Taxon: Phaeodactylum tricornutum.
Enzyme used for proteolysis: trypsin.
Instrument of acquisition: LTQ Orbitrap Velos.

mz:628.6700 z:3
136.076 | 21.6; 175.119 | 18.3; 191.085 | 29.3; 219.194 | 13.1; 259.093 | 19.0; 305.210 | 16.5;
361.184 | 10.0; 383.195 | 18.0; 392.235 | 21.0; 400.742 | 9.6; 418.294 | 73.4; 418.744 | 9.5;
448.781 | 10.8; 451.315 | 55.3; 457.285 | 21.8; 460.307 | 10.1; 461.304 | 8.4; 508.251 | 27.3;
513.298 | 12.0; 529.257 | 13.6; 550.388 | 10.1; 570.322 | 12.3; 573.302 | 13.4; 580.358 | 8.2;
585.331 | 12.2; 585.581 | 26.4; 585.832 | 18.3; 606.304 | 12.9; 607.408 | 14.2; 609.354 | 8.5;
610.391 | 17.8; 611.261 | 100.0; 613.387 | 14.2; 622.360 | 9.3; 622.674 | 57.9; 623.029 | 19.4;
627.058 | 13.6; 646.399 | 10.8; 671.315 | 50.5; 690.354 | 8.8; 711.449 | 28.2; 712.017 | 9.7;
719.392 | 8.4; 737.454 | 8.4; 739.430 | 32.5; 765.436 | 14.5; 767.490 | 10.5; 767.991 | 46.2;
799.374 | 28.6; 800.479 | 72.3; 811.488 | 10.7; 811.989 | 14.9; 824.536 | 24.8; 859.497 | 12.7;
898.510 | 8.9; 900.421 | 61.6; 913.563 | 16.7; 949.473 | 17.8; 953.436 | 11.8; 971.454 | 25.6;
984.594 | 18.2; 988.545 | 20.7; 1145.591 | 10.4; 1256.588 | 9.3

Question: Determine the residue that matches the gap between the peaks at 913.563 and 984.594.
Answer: The separation is 71.031, consistent with alanine (A) at residue mass 71.037.

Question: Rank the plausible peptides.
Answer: (itraq8)-LPIGDLATQYFADR (good, 90%)

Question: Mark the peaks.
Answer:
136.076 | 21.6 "Y immonium"; 175.119 | 18.3 "y1"; 191.085 | 29.3 "n/a"; 219.194 | 13.1 "n/a"; 259.093 | 19.0 "n/a"; 305.210 | 16.5 "intact tag";
361.184 | 10.0 "y3"; 383.195 | 18.0 "internal-PIGD"; 392.235 | 21.0 "n/a"; 400.742 | 9.6 "n/a"; 418.294 | 73.4 "b1"; 418.744 | 9.5 "n/a";
448.781 | 10.8 "n/a"; 451.315 | 55.3 "n/a"; 457.285 | 21.8 "n/a"; 460.307 | 10.1 "n/a"; 461.304 | 8.4 "n/a"; 508.251 | 27.3 "y4";
513.298 | 12.0 "n/a"; 529.257 | 13.6 "n/a"; 550.388 | 10.1 "n/a"; 570.322 | 12.3 "n/a"; 573.302 | 13.4 "n/a"; 580.358 | 8.2 "n/a";
585.331 | 12.2 "n/a"; 585.581 | 26.4 "n/a"; 585.832 | 18.3 "n/a"; 606.304 | 12.9 "n/a"; 607.408 | 14.2 "n/a"; 609.354 | 8.5 "n/a";
610.391 | 17.8 "n/a"; 611.261 | 100.0 "n/a"; 613.387 | 14.2 "n/a"; 622.360 | 9.3 "n/a"; 622.674 | 57.9 "precursor-H2O+++"; 623.029 | 19.4 "n/a";
627.058 | 13.6 "n/a"; 646.399 | 10.8 "n/a"; 671.315 | 50.5 "y5"; 690.354 | 8.8 "n/a"; 711.449 | 28.2 "n/a"; 712.017 | 9.7 "n/a";
719.392 | 8.4 "n/a"; 737.454 | 8.4 "n/a"; 739.430 | 32.5 "n/a"; 765.436 | 14.5 "n/a"; 767.490 | 10.5 "n/a"; 767.991 | 46.2 "n/a";
799.374 | 28.6 "y6"; 800.479 | 72.3 "b5"; 811.488 | 10.7 "n/a"; 811.989 | 14.9 "n/a"; 824.536 | 24.8 "n/a"; 859.497 | 12.7 "n/a";
898.510 | 8.9 "n/a"; 900.421 | 61.6 "y7"; 913.563 | 16.7 "b6"; 949.473 | 17.8 "n/a"; 953.436 | 11.8 "y8-H2O"; 971.454 | 25.6 "y8";
984.594 | 18.2 "b7"; 988.545 | 20.7 "n/a"; 1145.591 | 10.4 "n/a"; 1256.588 | 9.3 "y11"

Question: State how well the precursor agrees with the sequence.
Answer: Calculated m/z 628.6771 implies an error of -11.3 ppm.

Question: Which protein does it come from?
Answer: T-complex protein 1 subunit eta (PHATRDRAFT_37131, B7G279), residues 292 to 305.